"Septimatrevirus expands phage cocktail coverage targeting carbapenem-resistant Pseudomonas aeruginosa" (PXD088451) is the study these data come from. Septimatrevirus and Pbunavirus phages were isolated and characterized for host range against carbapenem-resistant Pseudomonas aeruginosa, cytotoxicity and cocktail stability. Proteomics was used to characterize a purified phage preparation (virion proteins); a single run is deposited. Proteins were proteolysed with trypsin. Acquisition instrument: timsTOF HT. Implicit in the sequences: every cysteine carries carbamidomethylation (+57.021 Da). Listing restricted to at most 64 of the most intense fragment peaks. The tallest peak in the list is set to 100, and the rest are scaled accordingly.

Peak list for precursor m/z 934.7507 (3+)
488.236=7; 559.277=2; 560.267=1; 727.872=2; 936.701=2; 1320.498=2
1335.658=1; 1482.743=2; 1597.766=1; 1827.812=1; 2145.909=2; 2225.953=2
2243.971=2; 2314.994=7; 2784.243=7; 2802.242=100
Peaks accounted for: 488.236 -> y4 | 559.277 -> y5 | 1320.498 -> y12 | 1335.658 -> b12 | 1482.743 -> b13 | 1597.766 -> b14 | 1827.812 -> b16 | 2243.971 -> b20 | 2314.994 -> b21 | 2225.953 -> b20-18 | 2802.242 -> p
Top hit: LPLIDEHEMLSGFDDDDDSVAPEDK [highly likely]
PTMs: none
Error: +2.8 ppm
Backbone bonds with an ion: 6 of 24
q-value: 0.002
Protein: Virion protein (A0A6M4B745)
Location: 65-89
Cleavage: one end was not made by the enzyme